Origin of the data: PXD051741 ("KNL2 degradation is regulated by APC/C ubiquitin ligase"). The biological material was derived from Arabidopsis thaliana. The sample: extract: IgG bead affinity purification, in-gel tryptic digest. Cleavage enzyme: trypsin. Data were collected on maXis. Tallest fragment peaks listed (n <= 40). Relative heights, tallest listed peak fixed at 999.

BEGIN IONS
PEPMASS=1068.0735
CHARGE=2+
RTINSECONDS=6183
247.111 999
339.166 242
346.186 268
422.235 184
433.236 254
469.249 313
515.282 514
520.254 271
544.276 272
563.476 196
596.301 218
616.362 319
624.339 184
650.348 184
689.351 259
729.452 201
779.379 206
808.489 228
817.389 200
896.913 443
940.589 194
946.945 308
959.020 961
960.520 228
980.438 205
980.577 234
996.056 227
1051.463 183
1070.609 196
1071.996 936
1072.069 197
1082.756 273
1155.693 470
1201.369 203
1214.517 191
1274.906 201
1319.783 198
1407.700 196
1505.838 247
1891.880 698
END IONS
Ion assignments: 959.020 -> y16(2+); 1155.693 -> y10; 616.362 -> y5; 544.276 -> b5; 980.438 -> b8; 729.452 -> y6; 817.389 -> b7
Top hit: FAPDLSWYVDVILQLIDK - 0.90
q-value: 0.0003
Measured neutral mass: 2134.132 Da
Order not fixed by the main ion series: F1-A2, P3-L5, S6-W7, V9-I12, Q14-K18